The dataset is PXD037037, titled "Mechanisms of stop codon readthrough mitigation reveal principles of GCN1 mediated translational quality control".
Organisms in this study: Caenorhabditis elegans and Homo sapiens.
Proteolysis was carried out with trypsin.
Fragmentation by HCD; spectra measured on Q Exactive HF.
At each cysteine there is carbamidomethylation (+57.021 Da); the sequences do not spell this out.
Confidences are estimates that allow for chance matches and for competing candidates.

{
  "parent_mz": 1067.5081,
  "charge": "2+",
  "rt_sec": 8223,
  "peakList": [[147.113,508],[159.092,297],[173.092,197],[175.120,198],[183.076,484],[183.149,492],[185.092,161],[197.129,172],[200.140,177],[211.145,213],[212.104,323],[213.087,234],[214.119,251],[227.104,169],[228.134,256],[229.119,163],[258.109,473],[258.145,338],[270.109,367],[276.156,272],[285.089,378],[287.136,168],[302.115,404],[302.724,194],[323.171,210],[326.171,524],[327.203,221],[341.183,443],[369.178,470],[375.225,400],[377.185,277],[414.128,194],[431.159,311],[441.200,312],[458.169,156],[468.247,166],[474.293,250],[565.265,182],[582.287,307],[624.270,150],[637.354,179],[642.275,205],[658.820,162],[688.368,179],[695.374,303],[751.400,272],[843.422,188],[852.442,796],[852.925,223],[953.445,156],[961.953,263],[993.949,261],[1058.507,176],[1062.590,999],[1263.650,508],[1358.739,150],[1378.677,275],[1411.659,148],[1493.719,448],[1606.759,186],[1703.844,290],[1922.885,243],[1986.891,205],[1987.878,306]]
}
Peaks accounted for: 147.113 (y_1), 276.156 (y_2), 375.225 (y_3), 474.293 (y_4), 637.354 (y_5), 751.400 (y_6), 852.442 (y_7), 1062.590 (y_9), 1263.650 (y_12), 1378.677 (y_13), 1493.719 (y_14), 1703.844 (y_16), 302.115 (b_2), 431.159 (b_3), 1987.878 (b_18), 258.145 (y_2-H2O), 843.422 (y_16-H2O^2+), 1058.507 (precursor-H2O^2+), 326.171 (int(PLD)), 377.185 (int(NYV)), 441.200 (int(PLDD)), 688.368 (int(PITNYV)), 159.092 (W immonium)
What it could be:
* WDEPLDDGGSPITNYVVEK (prob. 0.99)
Modifications: none
Theoretical neutral mass: 2132.9902 Da
Precursor mass error: +5.3 ppm
Bond coverage: 13 of 18
Organism: Caenorhabditis elegans
Precursor neutral mass: 2133.002 Da
Order taken from the database: W1-D2, P4-L5, G8-S10, P11-I12